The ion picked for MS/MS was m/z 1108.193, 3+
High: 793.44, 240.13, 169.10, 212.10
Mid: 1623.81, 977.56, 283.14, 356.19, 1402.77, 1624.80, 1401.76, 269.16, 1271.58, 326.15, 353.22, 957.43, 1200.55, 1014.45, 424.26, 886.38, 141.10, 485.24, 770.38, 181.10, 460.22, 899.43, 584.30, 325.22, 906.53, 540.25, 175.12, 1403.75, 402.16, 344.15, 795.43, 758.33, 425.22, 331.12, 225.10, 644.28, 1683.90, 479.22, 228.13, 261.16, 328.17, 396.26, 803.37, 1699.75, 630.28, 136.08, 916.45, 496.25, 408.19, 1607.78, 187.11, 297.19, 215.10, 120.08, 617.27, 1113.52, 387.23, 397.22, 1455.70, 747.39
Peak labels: y2 = 269.16; y3 = 356.19; y4 = 485.24; y5 = 584.30; y6 = 770.38; y7 = 899.43; y9 = 1113.52; y10 = 1200.55; y11 = 1271.58; y13 = 1455.70; y15 = 1623.81; b4 = 328.17; b6 = 540.25; b7++ = 344.15; b8 = 758.33; b9 = 886.38; b10 = 957.43; b11 = 1014.45; b14++ = 644.28; b18 = 1699.75; int PAA = 240.13; int GGTD = 331.12; int ALPA = 353.22; int PAALA = 424.26
Best match: GGGRPDM[+15.9949]AQAGGTDVEALPAALASVDEWVESHL
Confidence: 0.99
Chemical formula: C141H220N40O51S
Calculated monoisotopic mass: 3321.5572 Da
Backbone bonds with an ion: 19 of 32
From protein: Alanine--tRNA ligase (alaS, B4EUV7)
Location: 843-875
Taxon: Proteus mirabilis
Observed mass: 3321.557 Da
Stretches of unproven order: G1-R4, P5-D6, G12-D14, V15-L18, P19-A20, A21-L22, V25-D26, H32-L33

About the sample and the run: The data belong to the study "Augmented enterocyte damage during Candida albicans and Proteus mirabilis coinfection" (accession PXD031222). Species in the dataset: Candida albicans and Proteus mirabilis HI4320. Recorded for this sample: strain: HI4320; medium: KBM cell culture medium; treatment: none (unconditioned medium); time: 5 h. For digestion, trypsin was used. Instrument for these spectra: Q Exactive HF.